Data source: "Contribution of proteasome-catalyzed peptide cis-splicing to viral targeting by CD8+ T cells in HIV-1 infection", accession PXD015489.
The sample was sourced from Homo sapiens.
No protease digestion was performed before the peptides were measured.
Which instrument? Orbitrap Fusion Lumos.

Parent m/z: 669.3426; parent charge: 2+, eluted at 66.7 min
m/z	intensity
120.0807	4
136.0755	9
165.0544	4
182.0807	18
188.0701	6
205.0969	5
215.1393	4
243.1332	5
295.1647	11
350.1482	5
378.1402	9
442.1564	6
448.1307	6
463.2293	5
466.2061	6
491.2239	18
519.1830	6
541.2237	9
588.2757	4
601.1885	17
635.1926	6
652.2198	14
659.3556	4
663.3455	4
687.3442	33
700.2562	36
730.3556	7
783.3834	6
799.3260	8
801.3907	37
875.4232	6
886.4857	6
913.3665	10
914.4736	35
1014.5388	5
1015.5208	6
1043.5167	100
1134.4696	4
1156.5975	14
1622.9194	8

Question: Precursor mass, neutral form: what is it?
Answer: The expression (m/z − 1.00728) × 2 evaluates to 1336.671 Da.

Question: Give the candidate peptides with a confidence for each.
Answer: AERIMEAIELY (confidence 99%)

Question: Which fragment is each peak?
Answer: imm Y (136.0755) | y1 (182.0807) | int(IE-CO) (215.1393) | int(IE) (243.1332) | y2 (295.1647) | b6 (730.3556) | b7-H2O (783.3834) | b7 (801.3907) | a8 (886.4857) | b8 (914.4736) | a9 (1015.5208) | b9 (1043.5167) | b10 (1156.5975)

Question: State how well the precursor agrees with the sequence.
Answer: Calc. m/z 669.3421, error +0.7 ppm.

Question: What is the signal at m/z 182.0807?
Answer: Ion: y1. m/z: 182.0807. Corresponds to the last residue (Y), charge 1+.

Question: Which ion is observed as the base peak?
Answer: The m/z 1043.5167 peak is b9, meaning the first 9 residues (AERIMEAIE), charge 1+.

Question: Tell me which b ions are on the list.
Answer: b6, b7, b8, b9 and b10.